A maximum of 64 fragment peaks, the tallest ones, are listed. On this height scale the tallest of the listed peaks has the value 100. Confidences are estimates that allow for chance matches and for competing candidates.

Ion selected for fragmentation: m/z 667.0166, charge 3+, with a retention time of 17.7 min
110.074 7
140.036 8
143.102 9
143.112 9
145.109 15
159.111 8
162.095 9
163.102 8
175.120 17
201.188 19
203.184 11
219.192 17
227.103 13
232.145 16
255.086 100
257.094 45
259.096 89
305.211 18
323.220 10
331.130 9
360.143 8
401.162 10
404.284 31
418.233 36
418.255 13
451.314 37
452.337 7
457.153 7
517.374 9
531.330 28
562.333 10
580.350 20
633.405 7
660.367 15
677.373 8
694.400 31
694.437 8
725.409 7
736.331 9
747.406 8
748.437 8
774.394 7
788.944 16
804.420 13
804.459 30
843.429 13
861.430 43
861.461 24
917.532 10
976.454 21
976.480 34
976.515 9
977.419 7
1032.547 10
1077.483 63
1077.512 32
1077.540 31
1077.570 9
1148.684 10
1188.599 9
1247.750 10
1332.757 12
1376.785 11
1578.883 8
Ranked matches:
* (itraq8)-VIDDGLDSSVNEK(itraq8) (90%)
Modifications: an iTRAQ 8-plex tag on the N-terminus and an iTRAQ 8-plex tag on K13
Formula: C71[13C]14H143N21[15N]2O31
Theoretical neutral mass: 1998.0731 Da
Precursor error: -22.5 ppm
Intensity explained: 16%
Bonds covered: 8 of 12
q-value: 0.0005
Precursor neutral mass: 1998.028 Da
Marked peaks: 451.314 y1 | 404.284 b1 | 694.400 y3 | 580.350 y2 | 305.211 intact tag | 917.532 b6 | 1032.547 b7 | 1188.599 b9-H2O | 517.374 b2 | 747.406 b4 | 677.373 y3-NH3

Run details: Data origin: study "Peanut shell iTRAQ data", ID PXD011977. Taxon: Arachis hypogaea. Sample conditions: run type: fraction series; material: shell; extract: high-pH reversed-phase peptide fraction; itraq channels: mixed treatment conditions. The protein sample was treated with trypsin for digestion. Analysis was carried out on TripleTOF 5600.